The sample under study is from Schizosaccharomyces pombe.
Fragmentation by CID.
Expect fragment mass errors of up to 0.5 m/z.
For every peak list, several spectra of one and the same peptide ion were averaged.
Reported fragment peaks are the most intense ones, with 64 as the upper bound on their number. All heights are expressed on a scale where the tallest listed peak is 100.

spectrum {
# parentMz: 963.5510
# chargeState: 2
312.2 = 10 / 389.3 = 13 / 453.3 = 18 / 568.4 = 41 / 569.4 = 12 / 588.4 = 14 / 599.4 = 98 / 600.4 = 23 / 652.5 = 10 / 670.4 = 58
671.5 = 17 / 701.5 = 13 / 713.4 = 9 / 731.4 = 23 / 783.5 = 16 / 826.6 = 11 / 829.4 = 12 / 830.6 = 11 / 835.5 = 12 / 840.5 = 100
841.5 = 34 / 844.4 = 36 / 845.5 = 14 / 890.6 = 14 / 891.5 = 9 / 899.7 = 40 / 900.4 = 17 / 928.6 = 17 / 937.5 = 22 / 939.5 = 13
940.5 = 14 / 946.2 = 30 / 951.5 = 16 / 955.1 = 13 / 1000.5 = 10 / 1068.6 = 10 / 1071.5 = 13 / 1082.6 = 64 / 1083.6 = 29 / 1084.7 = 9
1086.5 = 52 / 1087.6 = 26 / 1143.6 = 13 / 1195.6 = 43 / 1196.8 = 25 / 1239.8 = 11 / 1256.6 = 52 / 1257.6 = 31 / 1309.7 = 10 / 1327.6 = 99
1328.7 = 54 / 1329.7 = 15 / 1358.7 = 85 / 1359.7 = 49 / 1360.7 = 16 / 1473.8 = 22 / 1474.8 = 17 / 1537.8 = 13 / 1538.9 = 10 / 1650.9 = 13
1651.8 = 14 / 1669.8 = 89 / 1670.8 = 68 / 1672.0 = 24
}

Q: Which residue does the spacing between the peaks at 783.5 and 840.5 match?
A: The observed gap, 57.0, agrees with the residue mass of glycine (G), 57.0.

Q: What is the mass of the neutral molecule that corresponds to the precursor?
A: (m/z − 1.00728) × 2 = 1925.087 Da.

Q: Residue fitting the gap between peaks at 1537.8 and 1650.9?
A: Gap of 113.1 observed, consistent with residue mass 113.1 for leucine or isoleucine (L/I).

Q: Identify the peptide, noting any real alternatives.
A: AGKPVDYLIEGLAPLLEK
Assignment confidence: 0.99

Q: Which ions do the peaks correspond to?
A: 389.3 y3+ | 599.4 y5+ | 670.4 y6+ | 783.5 y7+ | 840.5 y8+ | 1082.6 y10+ | 1195.6 y11+ | 1358.7 y12+ | 1473.8 y13+ | 1669.8 y15+ | 835.5 y15++ | 899.7 y16++ | 453.3 b5+ | 568.4 b6+ | 731.4 b7+ | 844.4 b8+ | 1086.5 b10+ | 1143.6 b11+ | 1256.6 b12+ | 1327.6 b13+ | 1537.8 b15+ | 1650.9 b16+ | 951.5 y9-H2O+ | 713.4 b7-H2O+ | 939.5 b9-H2O+ | 940.5 b9-NH3+ | 1068.6 b10-H2O+ | 1309.7 b13-H2O+ | 890.6 b17++ or y16-H2O++ | 569.4 b6+ isotope | 600.4 y5+ isotope | 671.5 y6+ isotope | 841.5 y8+ isotope | 845.5 b8+ isotope | 1083.6 y10+ isotope | 1087.6 b10+ isotope | 1257.6 b12+ isotope | 1328.7 b13+ isotope | 1359.7 y12+ isotope | 1474.8 y13+ isotope | 1538.9 b15+ isotope | 1651.8 b16+ isotope | 1670.8 y15+ isotope